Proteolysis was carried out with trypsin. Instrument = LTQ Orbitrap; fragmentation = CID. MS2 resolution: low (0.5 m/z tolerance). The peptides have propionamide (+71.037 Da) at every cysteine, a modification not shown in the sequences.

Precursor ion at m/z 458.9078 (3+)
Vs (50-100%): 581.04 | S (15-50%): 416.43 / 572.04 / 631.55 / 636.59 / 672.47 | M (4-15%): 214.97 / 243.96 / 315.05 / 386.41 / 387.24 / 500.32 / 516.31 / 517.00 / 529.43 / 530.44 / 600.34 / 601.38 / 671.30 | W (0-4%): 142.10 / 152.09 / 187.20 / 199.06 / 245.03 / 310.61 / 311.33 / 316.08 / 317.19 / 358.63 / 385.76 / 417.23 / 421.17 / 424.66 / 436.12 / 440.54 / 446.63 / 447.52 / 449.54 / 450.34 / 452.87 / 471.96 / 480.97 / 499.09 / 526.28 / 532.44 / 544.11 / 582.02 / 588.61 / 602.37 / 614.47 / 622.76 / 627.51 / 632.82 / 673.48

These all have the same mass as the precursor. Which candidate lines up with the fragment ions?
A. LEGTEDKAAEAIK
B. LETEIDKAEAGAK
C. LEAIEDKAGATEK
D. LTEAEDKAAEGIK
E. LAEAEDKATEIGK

Result: D, LTEAEDKAAEGIK. The matched b and y ions number 5 for A, 4 for B, 4 for C, 14 for D and 5 for E.

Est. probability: 99%
Peak labels: [(214.97, "b2"), (416.43, "y8^2"), (499.09, "y5-18"), (572.04, "y11-18^2 or y11-17^2"), (581.04, "y11^2"), (631.55, "y12^2")]